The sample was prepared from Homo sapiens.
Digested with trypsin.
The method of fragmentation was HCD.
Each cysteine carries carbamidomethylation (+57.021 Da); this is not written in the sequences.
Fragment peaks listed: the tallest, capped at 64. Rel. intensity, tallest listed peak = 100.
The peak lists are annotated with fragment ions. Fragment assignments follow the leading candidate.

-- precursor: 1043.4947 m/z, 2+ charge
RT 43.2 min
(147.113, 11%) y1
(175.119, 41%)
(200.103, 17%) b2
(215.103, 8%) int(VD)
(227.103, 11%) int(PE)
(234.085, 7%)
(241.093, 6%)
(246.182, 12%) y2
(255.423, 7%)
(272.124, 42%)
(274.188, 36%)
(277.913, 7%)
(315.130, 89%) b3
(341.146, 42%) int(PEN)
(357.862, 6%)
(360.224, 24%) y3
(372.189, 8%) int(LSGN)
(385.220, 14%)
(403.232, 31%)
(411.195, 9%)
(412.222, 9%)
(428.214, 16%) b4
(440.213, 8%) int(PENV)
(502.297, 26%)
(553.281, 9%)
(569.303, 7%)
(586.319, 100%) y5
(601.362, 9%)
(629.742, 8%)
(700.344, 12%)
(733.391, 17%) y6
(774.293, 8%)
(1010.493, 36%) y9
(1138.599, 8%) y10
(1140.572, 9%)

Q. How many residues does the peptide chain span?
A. Residue count: 19.

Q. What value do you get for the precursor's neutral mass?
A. 2084.975 Da = 2 × (m/z − 1.00728).

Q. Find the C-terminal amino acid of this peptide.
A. That is lysine (K).

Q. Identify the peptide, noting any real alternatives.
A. (+43.01)-GVDLSGNDFKGGYFPENVK
Confidence: 99%
Next best: none close

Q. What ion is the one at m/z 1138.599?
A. The m/z 1138.599 peak is y10, meaning the last 10 residues (KGGYFPENVK), charge 1+.

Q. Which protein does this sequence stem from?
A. Protein flightless-1 homolog (FLII, Q13045), residues 12 to 30.

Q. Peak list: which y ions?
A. y1, y2, y3, y5, y6, y9 and y10.

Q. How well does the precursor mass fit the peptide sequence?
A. theoretical_mz=1043.4974; error=-2.6 ppm.